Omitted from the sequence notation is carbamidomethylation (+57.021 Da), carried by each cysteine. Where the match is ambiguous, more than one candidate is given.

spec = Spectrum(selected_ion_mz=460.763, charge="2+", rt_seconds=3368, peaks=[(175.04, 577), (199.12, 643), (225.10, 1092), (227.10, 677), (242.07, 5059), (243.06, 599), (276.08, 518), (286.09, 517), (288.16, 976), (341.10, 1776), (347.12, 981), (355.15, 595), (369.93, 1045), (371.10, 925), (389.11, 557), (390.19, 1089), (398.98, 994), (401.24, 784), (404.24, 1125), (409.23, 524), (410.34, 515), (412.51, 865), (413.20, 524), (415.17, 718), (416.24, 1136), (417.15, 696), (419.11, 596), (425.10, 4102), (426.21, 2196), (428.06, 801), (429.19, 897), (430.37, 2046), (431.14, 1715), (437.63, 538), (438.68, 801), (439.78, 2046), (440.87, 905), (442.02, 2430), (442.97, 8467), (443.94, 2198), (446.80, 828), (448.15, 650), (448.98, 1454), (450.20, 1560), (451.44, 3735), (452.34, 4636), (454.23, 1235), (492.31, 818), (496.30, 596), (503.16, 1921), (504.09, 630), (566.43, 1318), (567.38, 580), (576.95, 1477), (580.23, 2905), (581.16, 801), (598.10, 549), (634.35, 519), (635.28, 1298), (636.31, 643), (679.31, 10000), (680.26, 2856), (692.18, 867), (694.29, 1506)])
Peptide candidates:
* IQVYEIR - 0.98
PTMs: none
Calculated mass: 919.5127 Da
Intensity explained: 31%
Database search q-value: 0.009
Observed mass: 919.511 Da
Stretches of unproven order: Y4-E5
Marked peaks: 679.31 y5 | 242.07 b2 | 451.44 p-H2O^2+ | 580.23 y4 | 680.26 y5 isotope | 341.10 b3 | 404.24 y6^2+ | 225.10 b2-NH3 | 288.16 y2 | 581.16 y4 isotope | 175.04 y1

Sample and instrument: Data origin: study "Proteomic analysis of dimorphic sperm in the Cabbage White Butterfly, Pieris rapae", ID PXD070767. Sample organism: Pieris rapae rapae. The sample: health: wild-caught adult male. Peptides were produced with trypsin as the protease. Spectra were recorded on Orbitrap Fusion Lumos using CID fragmentation. Fragment m/z values are accurate only to about 0.5.